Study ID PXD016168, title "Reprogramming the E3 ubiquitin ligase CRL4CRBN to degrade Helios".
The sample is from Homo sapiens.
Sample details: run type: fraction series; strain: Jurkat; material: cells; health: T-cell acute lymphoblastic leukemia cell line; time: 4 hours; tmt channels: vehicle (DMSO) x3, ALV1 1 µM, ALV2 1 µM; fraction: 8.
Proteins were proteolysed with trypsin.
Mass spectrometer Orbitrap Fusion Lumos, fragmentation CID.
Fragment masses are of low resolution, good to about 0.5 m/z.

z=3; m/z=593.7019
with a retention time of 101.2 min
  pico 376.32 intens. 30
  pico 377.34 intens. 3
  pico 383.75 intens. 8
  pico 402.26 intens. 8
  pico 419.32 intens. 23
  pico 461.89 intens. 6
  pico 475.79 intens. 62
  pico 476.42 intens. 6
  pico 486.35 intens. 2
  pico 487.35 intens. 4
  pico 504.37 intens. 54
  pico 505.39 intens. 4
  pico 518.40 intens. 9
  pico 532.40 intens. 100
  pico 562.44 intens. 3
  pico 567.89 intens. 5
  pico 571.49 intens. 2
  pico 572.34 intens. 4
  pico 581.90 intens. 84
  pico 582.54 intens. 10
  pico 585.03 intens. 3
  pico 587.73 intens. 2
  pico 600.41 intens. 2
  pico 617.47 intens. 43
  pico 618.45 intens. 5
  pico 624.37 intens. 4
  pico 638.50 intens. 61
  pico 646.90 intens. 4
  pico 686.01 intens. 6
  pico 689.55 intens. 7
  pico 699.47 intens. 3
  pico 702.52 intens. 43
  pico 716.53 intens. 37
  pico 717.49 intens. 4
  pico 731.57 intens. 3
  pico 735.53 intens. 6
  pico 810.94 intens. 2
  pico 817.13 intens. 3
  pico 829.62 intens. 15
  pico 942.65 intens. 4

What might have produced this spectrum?
[+229.1629]-GDVHQALIVLQK[+229.1629]
Estimated probability: 0.99

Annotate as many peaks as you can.
376.32 y1
504.37 y2
617.47 y3
716.53 y4
829.62 y5
942.65 y6
571.49 y8^2+
689.55 y10^2+
402.26 b2
383.75 b5^2+
419.32 b6^2+
475.79 b7^2+
532.40 b8^2+
581.90 b9^2+
702.52 b11^2+
486.35 y2-H2O
487.35 y2-NH3
600.41 y3-NH3
699.47 y4-NH3
638.50 b10^2+ or b4
377.34 y1 13C
505.39 y2 13C
618.45 y3 13C
717.49 y4 13C

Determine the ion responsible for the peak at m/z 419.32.
m/z: 419.32 | Ion: b6^2+ | Description: the first 6 residues (GDVHQA), charge 2+

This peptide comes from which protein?
Serine/threonine-protein kinase ATR (ATR, Q13535), residues 1967 to 1978.